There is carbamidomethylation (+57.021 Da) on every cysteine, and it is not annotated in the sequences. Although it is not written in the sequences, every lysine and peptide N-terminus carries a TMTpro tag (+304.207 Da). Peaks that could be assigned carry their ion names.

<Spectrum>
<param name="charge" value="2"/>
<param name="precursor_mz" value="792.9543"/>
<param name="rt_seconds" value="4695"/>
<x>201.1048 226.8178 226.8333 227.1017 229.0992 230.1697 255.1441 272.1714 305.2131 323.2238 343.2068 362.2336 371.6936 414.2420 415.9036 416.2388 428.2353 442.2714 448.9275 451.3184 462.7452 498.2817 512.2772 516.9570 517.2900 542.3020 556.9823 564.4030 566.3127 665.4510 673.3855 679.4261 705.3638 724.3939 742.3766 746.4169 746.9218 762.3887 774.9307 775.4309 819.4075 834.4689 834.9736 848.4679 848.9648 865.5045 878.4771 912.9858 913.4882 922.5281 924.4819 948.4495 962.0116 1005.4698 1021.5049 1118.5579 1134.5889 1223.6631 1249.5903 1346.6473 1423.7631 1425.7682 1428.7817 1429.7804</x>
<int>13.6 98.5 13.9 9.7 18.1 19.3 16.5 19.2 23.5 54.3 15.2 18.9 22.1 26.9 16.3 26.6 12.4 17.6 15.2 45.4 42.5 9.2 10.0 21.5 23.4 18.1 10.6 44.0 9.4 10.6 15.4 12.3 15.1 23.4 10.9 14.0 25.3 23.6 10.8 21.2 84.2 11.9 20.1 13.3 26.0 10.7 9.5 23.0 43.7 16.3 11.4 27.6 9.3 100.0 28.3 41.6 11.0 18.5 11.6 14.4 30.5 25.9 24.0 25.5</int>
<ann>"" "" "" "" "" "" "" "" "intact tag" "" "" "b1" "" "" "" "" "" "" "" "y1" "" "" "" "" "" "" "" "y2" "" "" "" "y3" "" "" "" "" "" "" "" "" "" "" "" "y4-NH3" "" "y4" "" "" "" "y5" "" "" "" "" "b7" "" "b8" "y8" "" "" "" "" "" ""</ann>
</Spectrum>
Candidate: GPGFGWDLK [90%]
Modified residues: only the fixed ones
Calculated monoisotopic mass: 1583.8957 Da
Intensity explained: 16%
Bonds covered: 6 of 8
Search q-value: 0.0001
Protein match: Putative membrane protein (Bd0152, Q6MRD6)
Location: 204-212
Protein's organism: Bdellovibrio bacteriovorus
Neutral mass: 1583.894 Da
Residues whose order the peaks leave open: P2-F4

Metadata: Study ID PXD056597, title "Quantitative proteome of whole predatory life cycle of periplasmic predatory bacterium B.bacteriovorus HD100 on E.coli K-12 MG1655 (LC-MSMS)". In terms of species, the sample is from Bdellovibrio bacteriovorus HD100. enzyme=trypsin. Instrument = Orbitrap Fusion Lumos.